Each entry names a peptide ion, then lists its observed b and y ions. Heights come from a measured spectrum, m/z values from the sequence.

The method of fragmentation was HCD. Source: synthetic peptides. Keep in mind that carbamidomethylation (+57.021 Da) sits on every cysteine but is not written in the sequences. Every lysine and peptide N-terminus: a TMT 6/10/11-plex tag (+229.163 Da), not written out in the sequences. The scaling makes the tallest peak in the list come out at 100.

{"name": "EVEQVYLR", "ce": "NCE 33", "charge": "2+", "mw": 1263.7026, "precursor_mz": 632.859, "msms": [
  {"mz": 175.119, "intensity": 100, "annotation": "y1"},
  {"mz": 359.213, "intensity": 44, "annotation": "b1"},
  {"mz": 458.281, "intensity": 22, "annotation": "b2"},
  {"mz": 587.324, "intensity": 22, "annotation": "b3"},
  {"mz": 678.393, "intensity": 22, "annotation": "y5"},
  {"mz": 715.382, "intensity": 33, "annotation": "b4"},
  {"mz": 814.451, "intensity": 44, "annotation": "b5"},
  {"mz": 906.504, "intensity": 22, "annotation": "y7"},
  {"mz": 977.514, "intensity": 22, "annotation": "b6"}
]}

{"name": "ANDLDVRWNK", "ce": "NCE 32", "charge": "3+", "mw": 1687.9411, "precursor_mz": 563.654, "msms": [
  {"mz": 376.276, "intensity": 2, "annotation": "y1"},
  {"mz": 466.287, "intensity": 100, "annotation": "y5++"},
  {"mz": 490.319, "intensity": 2, "annotation": "y2"},
  {"mz": 507.283, "intensity": 2, "annotation": "b7++"},
  {"mz": 530.277, "intensity": 9, "annotation": "b3"},
  {"mz": 580.343, "intensity": 8, "annotation": "y7++"},
  {"mz": 643.361, "intensity": 1, "annotation": "b4"},
  {"mz": 676.398, "intensity": 5, "annotation": "y3"},
  {"mz": 758.388, "intensity": 44, "annotation": "b5"}
]}

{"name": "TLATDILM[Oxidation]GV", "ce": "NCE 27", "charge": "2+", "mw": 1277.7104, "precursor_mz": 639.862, "msms": [
  {"mz": 175.108, "intensity": 5, "annotation": "y2"},
  {"mz": 322.143, "intensity": 64, "annotation": "y3"},
  {"mz": 435.227, "intensity": 17, "annotation": "y4"},
  {"mz": 444.302, "intensity": 3, "annotation": "b2"},
  {"mz": 515.339, "intensity": 6, "annotation": "b3"},
  {"mz": 548.311, "intensity": 2, "annotation": "y5"},
  {"mz": 616.387, "intensity": 5, "annotation": "b4"},
  {"mz": 731.414, "intensity": 55, "annotation": "b5"},
  {"mz": 844.498, "intensity": 100, "annotation": "b6"},
  {"mz": 957.582, "intensity": 86, "annotation": "b7"},
  {"mz": 1104.617, "intensity": 4, "annotation": "b8"},
  {"mz": 1161.639, "intensity": 2, "annotation": "b9"}
]}

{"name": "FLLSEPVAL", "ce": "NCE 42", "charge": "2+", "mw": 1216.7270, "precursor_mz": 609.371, "msms": [
  {"mz": 132.102, "intensity": 24, "annotation": "y1"},
  {"mz": 203.139, "intensity": 20, "annotation": "y2"},
  {"mz": 302.207, "intensity": 1, "annotation": "y3"},
  {"mz": 377.239, "intensity": 32, "annotation": "b1"},
  {"mz": 399.260, "intensity": 2, "annotation": "y4"},
  {"mz": 490.323, "intensity": 60, "annotation": "b2"},
  {"mz": 603.407, "intensity": 53, "annotation": "b3"},
  {"mz": 690.439, "intensity": 46, "annotation": "b4"},
  {"mz": 819.481, "intensity": 100, "annotation": "b5"},
  {"mz": 916.534, "intensity": 8, "annotation": "b6"},
  {"mz": 1015.603, "intensity": 2, "annotation": "b7"}
]}